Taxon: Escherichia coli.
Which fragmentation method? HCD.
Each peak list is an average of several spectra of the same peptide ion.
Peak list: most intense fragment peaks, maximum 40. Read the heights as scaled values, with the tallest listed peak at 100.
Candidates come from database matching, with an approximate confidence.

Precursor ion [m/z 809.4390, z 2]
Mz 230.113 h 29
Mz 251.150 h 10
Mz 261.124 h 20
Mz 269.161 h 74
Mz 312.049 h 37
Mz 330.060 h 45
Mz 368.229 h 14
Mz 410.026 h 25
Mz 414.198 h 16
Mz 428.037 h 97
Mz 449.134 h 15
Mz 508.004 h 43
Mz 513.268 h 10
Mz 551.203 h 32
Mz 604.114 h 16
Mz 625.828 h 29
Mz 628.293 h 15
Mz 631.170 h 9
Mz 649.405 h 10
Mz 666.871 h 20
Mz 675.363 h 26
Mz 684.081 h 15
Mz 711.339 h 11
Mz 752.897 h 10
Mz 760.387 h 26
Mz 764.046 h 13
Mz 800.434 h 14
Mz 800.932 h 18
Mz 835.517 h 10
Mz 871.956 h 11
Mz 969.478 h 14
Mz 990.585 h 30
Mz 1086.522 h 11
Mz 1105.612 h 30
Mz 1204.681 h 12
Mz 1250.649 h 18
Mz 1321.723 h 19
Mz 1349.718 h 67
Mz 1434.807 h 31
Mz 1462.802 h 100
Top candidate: LGDQVDGQRPLAVIH
Match probability: 0.99
Formula: C70H116N22O22 | Monoisotopic mass: 1616.8635 Da | Explained intensity: 56% | Backbone bonds with an ion: 9 of 14 | Protein: Thymidine phosphorylase (deoA, P07650) | Order not fixed by the main ion series: G2-D3, G7-R9, P10-A12
Assignments:
* 269.16 = y(2)
* 368.23 = y(3)
* 649.41 = y(6)
* 990.59 = y(9)
* 1105.61 = y(10)
* 1204.68 = y(11)
* 666.87 = y(12)^2
* 752.90 = y(14)^2
* 414.20 = b(4)
* 513.27 = b(5)
* 628.29 = b(6)
* 969.48 = b(9)
* 1250.65 = b(12)
* 625.83 = b(12)^2
* 1349.72 = b(13)
* 675.36 = b(13)^2
* 1462.80 = b(14)
* 251.15 = y(2)-H2O
* 1321.72 = a(13)
* 1434.81 = a(14)
* 800.43 = parent-H2O^2
* 800.93 = parent-NH3^2